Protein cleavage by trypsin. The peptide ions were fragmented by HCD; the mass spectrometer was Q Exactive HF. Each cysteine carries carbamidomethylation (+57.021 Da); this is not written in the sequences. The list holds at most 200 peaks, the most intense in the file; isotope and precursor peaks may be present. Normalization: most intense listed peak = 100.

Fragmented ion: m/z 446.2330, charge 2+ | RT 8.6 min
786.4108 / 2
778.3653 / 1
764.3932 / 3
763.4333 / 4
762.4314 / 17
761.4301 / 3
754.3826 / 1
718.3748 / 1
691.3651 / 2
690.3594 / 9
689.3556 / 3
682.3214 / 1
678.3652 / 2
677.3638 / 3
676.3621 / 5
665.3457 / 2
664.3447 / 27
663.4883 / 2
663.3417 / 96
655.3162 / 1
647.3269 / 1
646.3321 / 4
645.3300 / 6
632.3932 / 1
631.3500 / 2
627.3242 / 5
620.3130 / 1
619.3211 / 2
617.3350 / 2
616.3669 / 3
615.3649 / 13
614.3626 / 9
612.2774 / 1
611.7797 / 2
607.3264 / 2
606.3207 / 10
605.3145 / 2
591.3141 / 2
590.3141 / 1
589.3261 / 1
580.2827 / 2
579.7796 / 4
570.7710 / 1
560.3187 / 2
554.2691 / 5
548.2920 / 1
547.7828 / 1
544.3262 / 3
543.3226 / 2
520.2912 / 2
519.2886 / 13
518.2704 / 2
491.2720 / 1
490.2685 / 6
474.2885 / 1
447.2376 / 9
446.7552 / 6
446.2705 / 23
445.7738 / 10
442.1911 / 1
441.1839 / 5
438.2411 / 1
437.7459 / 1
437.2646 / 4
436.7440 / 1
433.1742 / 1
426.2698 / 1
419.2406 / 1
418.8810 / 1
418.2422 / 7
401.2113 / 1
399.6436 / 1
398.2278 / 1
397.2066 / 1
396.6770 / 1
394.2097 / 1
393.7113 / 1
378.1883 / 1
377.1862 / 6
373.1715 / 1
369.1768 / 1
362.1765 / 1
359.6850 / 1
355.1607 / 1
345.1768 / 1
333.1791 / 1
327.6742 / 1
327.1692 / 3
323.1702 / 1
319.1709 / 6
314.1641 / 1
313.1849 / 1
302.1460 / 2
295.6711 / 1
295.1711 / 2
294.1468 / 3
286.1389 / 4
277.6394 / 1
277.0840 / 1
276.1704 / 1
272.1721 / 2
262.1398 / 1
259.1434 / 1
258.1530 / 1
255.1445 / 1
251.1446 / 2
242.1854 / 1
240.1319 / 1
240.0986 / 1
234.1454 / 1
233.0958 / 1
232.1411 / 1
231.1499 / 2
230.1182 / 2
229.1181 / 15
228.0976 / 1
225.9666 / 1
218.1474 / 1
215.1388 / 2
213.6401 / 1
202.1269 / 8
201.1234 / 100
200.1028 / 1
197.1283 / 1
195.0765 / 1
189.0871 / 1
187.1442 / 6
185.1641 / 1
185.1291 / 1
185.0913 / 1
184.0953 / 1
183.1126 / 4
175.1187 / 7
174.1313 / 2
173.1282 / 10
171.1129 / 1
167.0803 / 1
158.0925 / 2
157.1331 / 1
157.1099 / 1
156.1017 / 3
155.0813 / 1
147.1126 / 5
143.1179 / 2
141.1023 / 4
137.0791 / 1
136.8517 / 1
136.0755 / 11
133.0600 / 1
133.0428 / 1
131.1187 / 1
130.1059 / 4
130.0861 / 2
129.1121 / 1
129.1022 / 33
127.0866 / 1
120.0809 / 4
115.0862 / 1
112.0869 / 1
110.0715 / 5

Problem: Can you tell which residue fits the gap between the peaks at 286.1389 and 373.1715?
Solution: With a residue mass of 87.0320, serine (S) matches the gap of 87.0326.

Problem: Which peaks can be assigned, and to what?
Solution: 175.1187 [y1], 232.1411 [y2], 319.1709 [y3], 418.2422 [y4], 519.2886 [y5], 606.3207 [y6], 663.3417 [y7], 229.1181 [b2], 286.1389 [b3], 373.1715 [b4], 157.1099 [y1-H2O], 158.0925 [y1-NH3], 302.1460 [y3-NH3], 401.2113 [y4-NH3], 251.1446 [y5-H2O++], 645.3300 [y7-H2O], 323.1702 [y7-H2O++], 355.1607 [b4-H2O], 201.1234 [a2], 345.1768 [a4], 143.1179 [internal IG-CO], 171.1129 [internal IG], 189.0871 [internal ST], 112.0869 [immonium R-NH3], 129.1121 [immonium R], 202.1269 [a2 iso1], 520.2912 [y5 iso1], 607.3264 [y6 iso1], 646.3321 [y7-H2O iso1], 664.3447 [y7 iso1], 665.3457 [y7 iso2]

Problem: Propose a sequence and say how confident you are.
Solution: DIGSTVSGR
Confidence: 0.90

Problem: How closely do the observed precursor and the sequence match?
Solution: The expected m/z is 446.2302, making the error +6.4 ppm.

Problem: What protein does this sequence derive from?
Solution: Histone deacetylase complex subunit SAP18 (sap18, A0A2U9AVJ5), residues 105 to 113.

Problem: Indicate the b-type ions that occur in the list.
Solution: b2, b3 and b4.